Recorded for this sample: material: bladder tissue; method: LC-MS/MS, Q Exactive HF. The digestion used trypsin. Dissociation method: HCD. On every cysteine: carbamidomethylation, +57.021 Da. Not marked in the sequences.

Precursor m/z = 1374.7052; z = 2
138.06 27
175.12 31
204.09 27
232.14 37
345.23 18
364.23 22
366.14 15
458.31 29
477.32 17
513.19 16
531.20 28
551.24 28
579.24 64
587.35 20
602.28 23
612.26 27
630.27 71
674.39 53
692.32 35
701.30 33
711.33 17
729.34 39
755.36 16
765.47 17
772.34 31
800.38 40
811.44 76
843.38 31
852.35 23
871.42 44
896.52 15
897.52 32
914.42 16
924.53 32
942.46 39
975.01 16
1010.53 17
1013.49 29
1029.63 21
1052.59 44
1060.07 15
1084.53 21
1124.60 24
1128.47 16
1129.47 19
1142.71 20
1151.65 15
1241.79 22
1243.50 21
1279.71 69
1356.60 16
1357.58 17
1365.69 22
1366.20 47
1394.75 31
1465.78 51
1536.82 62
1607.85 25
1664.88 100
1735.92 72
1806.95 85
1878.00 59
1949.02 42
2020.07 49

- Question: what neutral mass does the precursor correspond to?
  The value is 2747.396 Da, the product of (m/z − 1.00728) and 2.

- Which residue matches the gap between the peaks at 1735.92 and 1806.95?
  Gap: 71.03 | Match: alanine (A) | Residue mass: 71.04

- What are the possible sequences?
  VSGEEGAVAAAAAGAAADQVQLHSELLGR, 0.99

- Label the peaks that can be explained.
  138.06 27 ?
175.12 31 y1
204.09 27 ?
232.14 37 y2
345.23 18 y3
364.23 22 ?
366.14 15 ?
458.31 29 y4
477.32 17 ?
513.19 16 ?
531.20 28 ?
551.24 28 ?
579.24 64 ?
587.35 20 y5
602.28 23 a7
612.26 27 b7-H2O
630.27 71 b7
674.39 53 y6
692.32 35 ?
701.30 33 ?
711.33 17 b8-H2O
729.34 39 b8
755.36 16 ?
765.47 17 ?
772.34 31 ?
800.38 40 b9
811.44 76 y7
843.38 31 ?
852.35 23 ?
871.42 44 b10
896.52 15 ?
897.52 32 ?
914.42 16 ?
924.53 32 y8
942.46 39 b11
975.01 16 y20++
1010.53 17 y21++
1013.49 29 b12
1029.63 21 ?
1052.59 44 y9
1060.07 15 y22++
1084.53 21 b13
1124.60 24 ?
1128.47 16 ?
1129.47 19 ?
1142.71 20 ?
1151.65 15 y10
1241.79 22 ?
1243.50 21 ?
1279.71 69 y11
1356.60 16 ?
1357.58 17 ?
1365.69 22 precursor-H2O++
1366.20 47 precursor-NH3++
1394.75 31 y12
1465.78 51 y13
1536.82 62 y14
1607.85 25 y15
1664.88 100 y16
1735.92 72 y17
1806.95 85 y18
1878.00 59 y19
1949.02 42 y20
2020.07 49 y21

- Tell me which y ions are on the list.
  y1, y2, y3, y4, y5, y6, y7, y8, y9, y10, y11, y12, y13, y14, y15, y16, y17, y18, y19, y20, y21 and y22.

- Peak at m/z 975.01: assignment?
  The signal at m/z 975.01 is annotated y20++: the last 20 residues (AAAAGAAADQVQLHSELLGR), charge 2+.

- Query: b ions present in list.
  b7, b8, b9, b10, b11, b12 and b13.